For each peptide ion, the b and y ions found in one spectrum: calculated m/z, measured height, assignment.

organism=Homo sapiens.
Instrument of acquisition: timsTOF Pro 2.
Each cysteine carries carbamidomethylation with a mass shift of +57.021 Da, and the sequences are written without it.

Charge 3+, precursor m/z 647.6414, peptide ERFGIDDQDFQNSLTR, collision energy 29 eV
433.219:27 b(3)
476.283:34 y(4)
490.241:44 b(4)
538.736:70 b(9)(2+)
590.326:100 y(5)
603.325:79 b(5)
676.299:17 b(11)(2+)
718.352:69 b(6)
718.384:44 y(6)
833.379:57 b(7)
865.453:30 y(7)
1076.464:36 b(9)
1223.533:14 b(10)
1351.591:26 b(11)

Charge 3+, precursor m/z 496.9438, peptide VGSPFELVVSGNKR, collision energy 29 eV
303.214:24 y(2)
417.257:24 y(3)
436.769:33 y(8)(2+)
474.278:27 y(4)
488.250:28 b(5)
501.291:36 y(9)(2+)
561.310:70 y(5)
574.825:43 y(10)(2+)
623.351:57 y(11)(2+)
660.379:63 y(6)
759.447:100 y(7)
872.531:49 y(8)
1001.574:38 y(9)
1148.642:22 y(10)

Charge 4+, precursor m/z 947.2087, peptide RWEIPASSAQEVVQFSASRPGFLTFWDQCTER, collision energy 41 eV
343.188:52 b(2)
405.209:49 y(3)
464.238:52 b(8)(2+)
472.230:31 b(3)
497.706:17 y(7)(2+)
499.756:100 b(9)(2+)
563.786:49 b(10)(2+)
565.240:52 y(4)
571.240:69 y(8)(2+)
585.314:92 b(4)
621.764:46 y(9)(2+)
628.307:37 b(11)(2+)
677.841:61 b(12)(2+)
682.367:9 b(5)
693.298:18 y(5)
727.375:19 b(13)(2+)
753.404:30 b(6)
791.405:35 b(14)(2+)
808.325:44 y(6)
828.877:45 y(13)(2+)
840.436:21 b(7)
864.939:30 b(15)(2+)
927.468:20 b(8)
950.444:20 y(15)(2+)
985.963:47 y(16)(2+)
994.405:38 y(7)
998.505:17 b(9)
1029.479:48 y(17)(2+)
1065.540:20 b(19)(2+)
1103.013:26 y(18)(2+)
1126.564:23 b(10)
1142.577:18 b(21)(2+)
1167.042:27 y(19)(2+)
1216.111:60 b(22)(2+)
1216.576:27 y(20)(2+)
1242.521:17 y(9)
1255.607:20 b(11)
1266.110:35 y(21)(2+)
1330.632:22 y(22)(2+)
1354.675:31 b(12)
1396.711:8 b(25)(2+)
1657.799:18 y(29)(2+)

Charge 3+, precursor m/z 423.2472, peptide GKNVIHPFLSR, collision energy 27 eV
262.151:32 y(2)
300.167:29 b(3)
310.182:67 y(5)(2+)
375.235:45 y(3)
378.711:26 y(6)(2+)
399.235:26 b(4)
512.319:44 b(5)
522.303:59 y(4)
541.809:25 y(9)(2+)
619.356:100 y(5)
649.378:13 b(6)
756.415:49 y(6)
869.499:25 y(7)
968.568:19 y(8)

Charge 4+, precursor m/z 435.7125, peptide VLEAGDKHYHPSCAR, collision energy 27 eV
295.639:28 y(5)(2+)
364.169:58 y(6)(2+)
406.187:22 y(3)
413.239:9 b(4)
445.701:31 y(7)(2+)
493.219:36 y(4)
507.256:12 b(9)(2+)
514.230:20 y(8)(2+)
590.271:100 y(5)
664.302:17 y(11)(2+)
699.820:28 y(12)(2+)
727.330:9 y(6)
890.394:32 y(7)
1027.453:4 y(8)
1155.548:18 y(9)

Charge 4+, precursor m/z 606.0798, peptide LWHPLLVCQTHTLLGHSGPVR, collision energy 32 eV
428.262:42 y(4)
437.230:44 b(3)
515.294:23 y(5)
518.799:89 y(10)(2+)
587.328:61 y(11)(2+)
637.852:32 y(12)(2+)
652.353:79 y(6)
701.881:79 y(13)(2+)
709.374:63 y(7)
760.450:39 b(6)
822.458:61 y(8)
887.973:79 y(16)(2+)
935.542:69 y(9)
1036.590:100 y(10)

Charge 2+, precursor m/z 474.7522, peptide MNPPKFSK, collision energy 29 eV
234.145:38 y(2)
246.091:16 b(2)
343.143:4 b(3)
381.213:53 y(3)
509.308:40 y(4)
568.291:10 b(5)
606.361:100 y(5)
703.414:96 y(6)
817.457:20 y(7)

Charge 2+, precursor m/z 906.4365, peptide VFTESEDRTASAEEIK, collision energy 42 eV
260.197:83 y(2)
389.239:45 y(3)
518.282:100 y(4)
676.351:93 y(6)
808.336:45 b(7)
1065.485:84 b(9)
1136.522:62 b(10)
1335.639:43 y(12)
1423.634:78 b(13)
1552.676:19 b(14)

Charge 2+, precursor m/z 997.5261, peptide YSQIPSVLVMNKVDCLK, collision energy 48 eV
379.161:75 b(3)
420.228:67 y(3)
492.245:100 b(4)
535.254:10 y(4)
589.298:54 b(5)
634.323:27 y(5)
676.330:26 b(6)
762.418:56 y(6)
775.398:49 b(7)
876.461:23 y(7)
987.551:45 b(9)
1007.501:41 y(8)
1106.570:10 y(9)
1118.591:23 b(10)
1219.654:13 y(10)
1318.722:26 y(11)
1405.754:20 y(12)
1459.798:21 b(13)
1502.807:54 y(13)

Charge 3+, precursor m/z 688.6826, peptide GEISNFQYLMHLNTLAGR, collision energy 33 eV
506.771:47 y(9)(2+)
631.352:25 y(6)
644.845:31 y(11)(2+)
708.874:15 y(12)(2+)
717.348:28 b(12)(2+)
744.436:52 y(7)
782.409:28 y(13)(2+)
839.430:65 y(14)(2+)
881.495:100 y(8)
882.946:30 y(15)(2+)
1012.536:44 y(9)
1125.620:26 y(10)
1288.683:28 y(11)

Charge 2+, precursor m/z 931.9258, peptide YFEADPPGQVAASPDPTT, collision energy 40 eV
311.139:7 b(2)
318.166:39 y(3)
440.182:31 b(3)
511.219:24 b(4)
530.246:100 y(5)
617.278:39 y(6)
626.246:51 b(5)
688.315:30 y(7)
723.298:30 b(6)
759.352:30 y(8)
858.420:7 y(9)
877.373:14 b(8)
1005.431:16 b(9)
1043.500:16 y(11)
1104.500:28 b(10)
1140.553:24 y(12)
1175.537:8 b(11)
1237.606:43 y(13)
1246.574:7 b(12)
1333.606:14 b(13)
1352.633:7 y(14)